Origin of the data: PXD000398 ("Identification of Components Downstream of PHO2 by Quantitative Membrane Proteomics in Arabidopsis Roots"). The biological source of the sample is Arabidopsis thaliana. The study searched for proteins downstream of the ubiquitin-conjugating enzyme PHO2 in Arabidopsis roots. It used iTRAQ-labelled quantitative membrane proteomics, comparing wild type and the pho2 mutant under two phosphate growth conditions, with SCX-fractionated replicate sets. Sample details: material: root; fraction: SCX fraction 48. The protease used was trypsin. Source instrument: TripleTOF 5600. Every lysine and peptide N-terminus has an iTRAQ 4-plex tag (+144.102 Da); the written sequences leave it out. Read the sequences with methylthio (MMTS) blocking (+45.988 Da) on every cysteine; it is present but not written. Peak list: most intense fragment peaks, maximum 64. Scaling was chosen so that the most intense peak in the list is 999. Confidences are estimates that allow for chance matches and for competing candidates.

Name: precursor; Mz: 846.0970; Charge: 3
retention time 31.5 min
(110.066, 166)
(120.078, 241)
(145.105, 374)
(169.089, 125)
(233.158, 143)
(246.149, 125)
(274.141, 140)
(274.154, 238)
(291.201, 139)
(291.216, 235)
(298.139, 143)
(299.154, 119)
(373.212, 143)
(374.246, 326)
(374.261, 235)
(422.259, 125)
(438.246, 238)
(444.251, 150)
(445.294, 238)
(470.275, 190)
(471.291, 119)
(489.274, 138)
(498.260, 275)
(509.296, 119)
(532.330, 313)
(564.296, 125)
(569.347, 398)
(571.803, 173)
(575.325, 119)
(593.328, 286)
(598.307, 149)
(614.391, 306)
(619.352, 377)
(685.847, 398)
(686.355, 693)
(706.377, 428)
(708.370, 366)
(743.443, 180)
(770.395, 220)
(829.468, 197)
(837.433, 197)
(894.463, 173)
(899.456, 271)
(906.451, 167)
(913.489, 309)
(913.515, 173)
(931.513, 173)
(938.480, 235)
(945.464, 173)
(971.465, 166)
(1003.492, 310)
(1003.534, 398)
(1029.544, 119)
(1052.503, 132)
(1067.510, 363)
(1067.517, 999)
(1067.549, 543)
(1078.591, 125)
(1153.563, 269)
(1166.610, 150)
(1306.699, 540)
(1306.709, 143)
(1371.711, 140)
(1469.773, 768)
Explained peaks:
- y1+, 291.216
- internal-PAE, 298.139
- y2+, 438.246
- y3-CH4SO+, 445.294
- b6++, 498.260
- y3+, 509.296
- b7++, 571.803
- b3-CH4SO+, 614.391
- y5-CH4SO+, 619.352
- b9++, 685.847
- y6+, 770.395
- b5+, 894.463
- b6-CH4SO+, 931.513
- y9+, 1067.517
- b9-CH4SO+, 1306.699
- b10+, 1469.773
Peptide: M(+15.99)KNESTFIDVPAESSSAM(+15.99)K, confident
Mods: oxidation on M1 and oxidation on M18
Chemical formula: C99[13C]9H178N25[15N]3O37S2
Theoretical neutral mass: 2535.2562 Da
Precursor error: +5.1 ppm
Intensity explained: 33%
Taxon: Arabidopsis thaliana